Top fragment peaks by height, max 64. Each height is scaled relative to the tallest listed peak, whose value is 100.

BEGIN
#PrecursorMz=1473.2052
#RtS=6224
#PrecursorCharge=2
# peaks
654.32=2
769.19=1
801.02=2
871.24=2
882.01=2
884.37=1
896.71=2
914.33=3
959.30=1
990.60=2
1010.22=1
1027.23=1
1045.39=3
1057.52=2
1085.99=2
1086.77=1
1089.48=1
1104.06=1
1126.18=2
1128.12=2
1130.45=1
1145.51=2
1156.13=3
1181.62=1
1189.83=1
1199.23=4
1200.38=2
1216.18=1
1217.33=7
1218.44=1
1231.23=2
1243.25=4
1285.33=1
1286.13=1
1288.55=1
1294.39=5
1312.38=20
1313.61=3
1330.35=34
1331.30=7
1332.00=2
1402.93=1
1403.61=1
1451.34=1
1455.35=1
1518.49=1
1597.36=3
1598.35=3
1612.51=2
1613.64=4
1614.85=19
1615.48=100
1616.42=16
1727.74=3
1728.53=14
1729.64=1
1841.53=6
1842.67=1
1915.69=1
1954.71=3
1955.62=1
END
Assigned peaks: 1199.23 is b12-18, 1217.33 is b12, 1218.44 is b12 isotope, 1243.25 is y22^2+, 1312.38 is b13-18, 1330.35 is b13 or y24^2+, 1597.36 is y14-18, 1615.48 is y14, 1616.42 is y14 isotope, 1728.53 is y15, 1729.64 is y15 isotope, 1841.53 is y16, 1842.67 is y16 isotope, 1954.71 is y17, 1955.62 is y17 isotope
Proposed peptide: VADSSPFASELLIPDDC[Carbamidomethyl]FVLDNGLC[Carbamidomethyl]GK[Label:13C(6)] [99%]
Formula: C122[13C]6H199N31O44S2; Calculated monoisotopic mass: 2944.3930 Da; Precursor error: +1.0 ppm; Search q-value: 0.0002

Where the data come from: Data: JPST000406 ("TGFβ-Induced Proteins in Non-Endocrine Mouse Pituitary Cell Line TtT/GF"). The sample comes from Mus musculus. Recorded for this sample: strain: TtT/GF; material: cultured cells; silac mix: vehicle (light) and SB431542 TGFβ receptor I inhibitor (heavy); fraction: fraction 1. The protease used was trypsin. Spectrometer: LTQ Orbitrap. The fragment scans are low resolution (about ±0.5 m/z).